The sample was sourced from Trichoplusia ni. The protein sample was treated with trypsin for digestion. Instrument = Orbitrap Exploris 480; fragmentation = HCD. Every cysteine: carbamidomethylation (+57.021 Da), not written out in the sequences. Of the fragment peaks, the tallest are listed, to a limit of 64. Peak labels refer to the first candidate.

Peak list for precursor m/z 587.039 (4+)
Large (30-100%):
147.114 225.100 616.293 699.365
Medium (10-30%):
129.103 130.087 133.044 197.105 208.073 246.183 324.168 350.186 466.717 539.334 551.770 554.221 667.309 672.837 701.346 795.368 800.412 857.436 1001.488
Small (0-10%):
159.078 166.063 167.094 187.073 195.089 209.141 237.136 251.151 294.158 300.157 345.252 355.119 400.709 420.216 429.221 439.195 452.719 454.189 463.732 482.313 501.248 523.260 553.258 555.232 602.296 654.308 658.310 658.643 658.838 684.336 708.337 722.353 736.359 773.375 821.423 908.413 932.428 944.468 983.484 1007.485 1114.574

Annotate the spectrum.
ion	m/z
y1 +K	147.114
y2 +V	246.183
y3 +V	345.252
y4 +H	482.313
y5 +G	539.334
y6 +C	699.365
y6^2	350.186
y7 +T	800.412
y7^2	400.709
y8 +G	857.436
y8^2	429.221
y9 +S	944.468
y10 +G	1001.488
y10^2	501.248
y11 +L	1114.574
b2 +SH	225.100
b3 +V	324.168
b4 +D	439.195
b5 +D	554.221
b6 +L	667.309
b7 +Q	795.368
b8 +H	932.428
b8^2	466.717
b9^2 +L	523.260
b10^2 +G	551.770
b11^2 +E	616.293
b12^2 +L	672.837
b13^2 +G	701.346
b15^2 +SG	773.375
y1-H2O	129.103
y1-NH3	130.087
y8-H2O^2	420.216
y9-H2O^2	463.732
y10-H2O	983.484
a2	197.105
int(GT)	159.078
int(GH-CO)	167.094
int(GE)	187.073
int(GH)	195.089
int(HV-CO)	209.141
int(HV)	237.136
int(HL)	251.151
int(GHV)	294.158
int(LGE)	300.157
int(CGH)	355.119
int(CGHV)	454.189
imm(C(cam))	133.044

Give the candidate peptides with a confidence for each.
SHVDDLQHLGELGSGTCGHVVK (secure)